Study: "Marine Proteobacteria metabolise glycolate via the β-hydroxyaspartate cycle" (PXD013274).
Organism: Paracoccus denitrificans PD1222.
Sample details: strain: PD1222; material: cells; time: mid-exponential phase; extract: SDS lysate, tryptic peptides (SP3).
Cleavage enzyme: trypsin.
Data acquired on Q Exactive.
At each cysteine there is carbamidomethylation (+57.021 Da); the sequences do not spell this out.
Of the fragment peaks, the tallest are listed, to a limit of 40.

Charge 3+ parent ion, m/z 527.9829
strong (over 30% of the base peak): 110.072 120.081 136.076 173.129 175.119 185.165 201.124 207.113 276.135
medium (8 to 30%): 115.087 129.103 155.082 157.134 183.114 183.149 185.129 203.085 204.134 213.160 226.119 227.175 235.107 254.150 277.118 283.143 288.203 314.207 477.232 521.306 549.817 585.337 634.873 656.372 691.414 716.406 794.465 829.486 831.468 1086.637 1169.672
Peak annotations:
a2+: 173.13
y1+: 175.12
b2-H2O+: 183.11
b2+: 201.12
internal AGP: 226.12
b3+: 314.21
y9++: 521.31
y10++: 549.82
y11++: 585.34
y12++: 634.87
y13++: 691.41
y7+: 831.47
y11+: 1169.67
Hits:
* TVIVAGPITDKLAQR, probability 99%
Mods: none; Formula: C70H124N20O21; Error: +1.2 ppm; Bonds covered: 7 of 14; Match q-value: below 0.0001; Protein's organism: Paracoccus denitrificans; Measured neutral mass: 1580.927 Da; Residues the ladder does not order: T1-V2, P7-I8, T9-Q14